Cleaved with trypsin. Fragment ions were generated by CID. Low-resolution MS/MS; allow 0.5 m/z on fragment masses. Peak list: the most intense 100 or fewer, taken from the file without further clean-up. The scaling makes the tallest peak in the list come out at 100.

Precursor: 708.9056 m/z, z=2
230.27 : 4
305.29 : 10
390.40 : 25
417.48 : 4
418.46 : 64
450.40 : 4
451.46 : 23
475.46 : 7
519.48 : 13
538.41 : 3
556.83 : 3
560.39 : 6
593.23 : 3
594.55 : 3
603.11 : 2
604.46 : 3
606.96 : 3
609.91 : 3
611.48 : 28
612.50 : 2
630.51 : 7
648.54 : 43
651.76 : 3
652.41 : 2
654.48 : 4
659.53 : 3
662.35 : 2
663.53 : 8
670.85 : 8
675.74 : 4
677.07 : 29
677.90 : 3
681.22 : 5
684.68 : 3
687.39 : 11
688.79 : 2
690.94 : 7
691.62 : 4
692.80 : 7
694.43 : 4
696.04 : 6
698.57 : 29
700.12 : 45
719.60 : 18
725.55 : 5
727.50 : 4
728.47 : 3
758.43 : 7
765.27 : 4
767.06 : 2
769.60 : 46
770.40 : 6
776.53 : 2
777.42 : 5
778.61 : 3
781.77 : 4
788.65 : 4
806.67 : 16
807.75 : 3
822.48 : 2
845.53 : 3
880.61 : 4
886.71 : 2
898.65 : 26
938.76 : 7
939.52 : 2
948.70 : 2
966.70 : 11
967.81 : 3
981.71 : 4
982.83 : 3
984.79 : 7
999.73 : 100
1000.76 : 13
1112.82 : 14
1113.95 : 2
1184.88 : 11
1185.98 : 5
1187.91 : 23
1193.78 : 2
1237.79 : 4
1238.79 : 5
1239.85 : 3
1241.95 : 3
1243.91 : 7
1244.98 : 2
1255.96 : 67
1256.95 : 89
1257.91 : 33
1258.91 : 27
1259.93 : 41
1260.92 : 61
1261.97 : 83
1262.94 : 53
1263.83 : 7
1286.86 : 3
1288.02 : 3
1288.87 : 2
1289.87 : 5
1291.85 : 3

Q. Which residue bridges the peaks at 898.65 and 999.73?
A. They sit 101.08 apart, and that matches threonine (T) (residue mass 101.05).

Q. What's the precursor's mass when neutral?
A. 1415.797 Da [(m/z − 1.00728) × 2].

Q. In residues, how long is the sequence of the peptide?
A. It contains 7 residues.

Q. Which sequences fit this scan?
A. [+304.2071]-LTEASC[+57.0215]K[+304.2071]
Confidence in the match: 99%

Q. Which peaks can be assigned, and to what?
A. 451.46 = y1 | 611.48 = y2 | 698.57 = y3 | 769.60 = y4 | 898.65 = y5 | 999.73 = y6 | 418.46 = b1 | 519.48 = b2 | 648.54 = b3 | 719.60 = b4 | 806.67 = b5 | 966.70 = b6 | 594.55 = y2-NH3 | 880.61 = y5-H2O | 981.71 = y6-H2O | 630.51 = b3-H2O | 788.65 = b5-H2O | 948.70 = b6-H2O | 390.40 = a1 | 691.62 = a4 | 700.12 = p-H2O²⁺ | 612.50 = y2 13C | 807.75 = b5 13C | 967.81 = b6 13C | 982.83 = y6-H2O 13C | 1000.76 = y6 13C

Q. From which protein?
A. NACHT, LRR and PYD domains-containing protein 7 (NLRP7, Q8WX94), residues 830 to 836.